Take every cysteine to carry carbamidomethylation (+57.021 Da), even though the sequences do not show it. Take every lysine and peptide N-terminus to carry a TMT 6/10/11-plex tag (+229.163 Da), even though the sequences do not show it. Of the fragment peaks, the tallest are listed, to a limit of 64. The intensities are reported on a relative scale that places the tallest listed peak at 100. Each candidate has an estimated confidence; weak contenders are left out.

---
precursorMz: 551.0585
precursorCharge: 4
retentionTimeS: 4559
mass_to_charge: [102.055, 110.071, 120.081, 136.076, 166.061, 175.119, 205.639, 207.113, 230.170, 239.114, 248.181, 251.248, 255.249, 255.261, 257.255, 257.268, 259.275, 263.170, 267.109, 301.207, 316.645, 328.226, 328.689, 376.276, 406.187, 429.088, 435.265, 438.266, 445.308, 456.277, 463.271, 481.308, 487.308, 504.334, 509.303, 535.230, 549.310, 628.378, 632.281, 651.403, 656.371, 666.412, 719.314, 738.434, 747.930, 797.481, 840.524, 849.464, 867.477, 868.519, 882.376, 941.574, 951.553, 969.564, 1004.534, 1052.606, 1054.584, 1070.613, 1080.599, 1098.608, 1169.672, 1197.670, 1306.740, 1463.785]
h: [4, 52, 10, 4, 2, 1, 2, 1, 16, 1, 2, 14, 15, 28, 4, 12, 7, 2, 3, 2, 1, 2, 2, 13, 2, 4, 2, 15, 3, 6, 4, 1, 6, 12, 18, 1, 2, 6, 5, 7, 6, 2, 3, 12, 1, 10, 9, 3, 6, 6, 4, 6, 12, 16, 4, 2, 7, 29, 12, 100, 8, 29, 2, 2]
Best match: RSPLNATEVHESFQK
Certainty: confident, 99%
Could also be: n/a
Modified residues: only the fixed ones
Formula: C91[13C]8H159N25[15N]2O29
Measured neutral mass: 2200.205 Da
Order not fixed by the main ion series: R1-N5
Marked peaks: 102.055 imm E; 110.071 imm H; 120.081 imm F; 230.170 intact tag; 239.114 int. HE-CO; 267.109 int. HE; 376.276 y1+; 445.308 a2+; 456.277 b2-NH3+; 487.308 y2-NH3+; 504.334 y2+; 651.403 y3+; 666.412 b4-NH3+; 738.434 y4+; 797.481 b5+; 840.524 a6+; 849.464 y5-H2O+; 867.477 y5+; 868.519 b6+; 941.574 a7+; 951.553 b7-H2O+; 969.564 b7+; 1004.534 y6+; 1070.613 a8+; 1080.599 b8-H2O+; 1098.608 b8+; 1197.670 b9+; 1463.785 b11+

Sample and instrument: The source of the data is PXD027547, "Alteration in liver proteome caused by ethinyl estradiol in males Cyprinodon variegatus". Sampled organism(s): Cyprinodon variegatus. Sample details: run type: fraction series; material: liver; sex: male; TMT mix: 5 ethinyl estradiol 100 ng/L pools and 5 solvent control (DMSO) pools; time: 7 days exposure. The protein sample was treated with trypsin for digestion. The instrument was LTQ Orbitrap Elite.